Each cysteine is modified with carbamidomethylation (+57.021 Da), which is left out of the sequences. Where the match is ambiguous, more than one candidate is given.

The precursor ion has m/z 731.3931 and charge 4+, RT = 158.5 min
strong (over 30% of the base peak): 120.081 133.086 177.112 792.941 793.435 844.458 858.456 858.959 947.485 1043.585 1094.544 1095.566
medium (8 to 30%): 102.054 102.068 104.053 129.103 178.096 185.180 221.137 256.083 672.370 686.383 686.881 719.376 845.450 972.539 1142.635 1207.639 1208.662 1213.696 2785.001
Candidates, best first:
  KESNFLIDFLMGGVSAAVAKTAASPIER, 0.90
Modified residues: none | Explained intensity: 62% | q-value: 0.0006 | Protein: ADP,ATP carrier protein 2 (PET9, P18239) | Residues: 19-46 | Taxon: Saccharomyces cerevisiae | Neutral mass: 2921.543 Da | Residues the ladder does not order: K1-L6, I7-D8, G12-V14, S15-A16, T21-A22, A23-R28
Fragment annotation: 120.081 -> F immonium; 858.959 -> y18²⁺ 13C; 792.941 -> y17²⁺; 1043.585 -> y10; 947.485 -> b8; 858.456 -> y18²⁺; 1094.544 -> b9; 844.458 -> y8; 686.881 -> y14²⁺ 13C; 972.539 -> y9; 719.376 -> b6; 104.053 -> M immonium; 686.383 -> y14²⁺; 1213.696 -> y12; 672.370 -> y6; 1207.639 -> b10; 1142.635 -> y11; 102.054 -> E immonium

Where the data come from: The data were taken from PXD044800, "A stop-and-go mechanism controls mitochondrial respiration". Source organism: Saccharomyces cerevisiae. Mitochondria solubilised in digitonin for blue-native PAGE slices, or in Laemmli buffer for SDS-PAGE sections; in-gel tryptic digestion; nano-LC C18 reversed phase; Orbitrap Exploris 480, positive mode, data-dependent HCD MS/MS, label-free. The sample: material: mitochondria. The enzyme used for digestion was trypsin. Data acquired on Orbitrap Exploris 480.